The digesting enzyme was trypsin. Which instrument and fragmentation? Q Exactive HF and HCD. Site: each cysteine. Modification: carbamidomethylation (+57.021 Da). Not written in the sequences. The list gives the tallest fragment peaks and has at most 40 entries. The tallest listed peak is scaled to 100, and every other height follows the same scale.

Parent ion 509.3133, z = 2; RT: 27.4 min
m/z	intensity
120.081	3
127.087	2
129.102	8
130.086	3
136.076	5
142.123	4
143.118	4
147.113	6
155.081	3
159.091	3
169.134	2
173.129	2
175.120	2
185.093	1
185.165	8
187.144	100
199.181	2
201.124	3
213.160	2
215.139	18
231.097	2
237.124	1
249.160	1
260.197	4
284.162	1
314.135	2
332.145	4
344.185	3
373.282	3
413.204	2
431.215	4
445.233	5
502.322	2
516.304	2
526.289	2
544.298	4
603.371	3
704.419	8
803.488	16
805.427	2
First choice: TIVTTELIK - secure, 99%
Mods: none
Molecular formula: C46H84N10O15
Explained intensity: 81%
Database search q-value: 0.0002
Precursor neutral mass: 1016.612 Da
Order taken from the database: T1-I2
Marked peaks: y1-H2O at 129.10 | y1-NH3 at 130.09 | y1 at 147.11 | int. VT-CO at 173.13 | int. IV-CO at 185.17 | a2 at 187.14 | int. VT at 201.12 | int. IV at 213.16 | b2 at 215.14 | int. TE at 231.10 | y2 at 260.20 | int. TTE-H2O at 314.14 | int. TTE at 332.15 | y3 at 373.28 | int. VTTE at 431.22 | int. TTEL at 445.23 | y4 at 502.32 | b5 at 516.30 | y5 at 603.37 | y6 at 704.42 | y7 at 803.49